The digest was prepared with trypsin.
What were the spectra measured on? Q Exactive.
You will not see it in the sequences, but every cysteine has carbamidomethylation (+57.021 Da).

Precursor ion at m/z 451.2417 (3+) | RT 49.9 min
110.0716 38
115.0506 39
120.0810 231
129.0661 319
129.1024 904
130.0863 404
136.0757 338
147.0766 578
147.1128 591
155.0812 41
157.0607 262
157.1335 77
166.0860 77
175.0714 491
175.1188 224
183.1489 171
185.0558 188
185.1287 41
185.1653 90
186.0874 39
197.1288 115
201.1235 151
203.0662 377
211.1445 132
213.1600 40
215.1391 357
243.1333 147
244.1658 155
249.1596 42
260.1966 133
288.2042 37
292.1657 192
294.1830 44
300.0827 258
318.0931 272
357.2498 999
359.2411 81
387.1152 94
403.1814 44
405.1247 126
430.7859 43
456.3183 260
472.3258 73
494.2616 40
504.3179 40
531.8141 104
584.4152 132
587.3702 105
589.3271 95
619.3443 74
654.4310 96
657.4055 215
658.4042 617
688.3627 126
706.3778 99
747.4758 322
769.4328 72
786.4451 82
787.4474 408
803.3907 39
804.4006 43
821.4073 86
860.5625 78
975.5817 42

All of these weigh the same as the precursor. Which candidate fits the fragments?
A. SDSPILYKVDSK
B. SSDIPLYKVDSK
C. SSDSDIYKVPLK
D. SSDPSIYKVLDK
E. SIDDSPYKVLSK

C
b and y ions matched: 3 for A, 5 for B, 12 for C, 4 for D and 2 for E.

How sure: very high, 99%
Ions assigned: y3 = 357.2498, y1-H2O = 129.1024, y1 = 147.1128, a2 = 147.0766, b2 = 175.0714, y1-NH3 = 130.0863, imm(Y) = 136.0757, y6 = 747.4758, int(DSD) = 318.0931, b2-H2O = 157.0607, y4 = 456.3183, int(DSD-H2O) = 300.0827, y2 = 260.1966, y5 = 584.4152, int(SDSD) = 405.1247, y9(2+) = 531.8141, y10(2+) = 589.3271, y7 = 860.5625, y7(2+) = 430.7859, y8 = 975.5817, int(IYKV) = 504.3179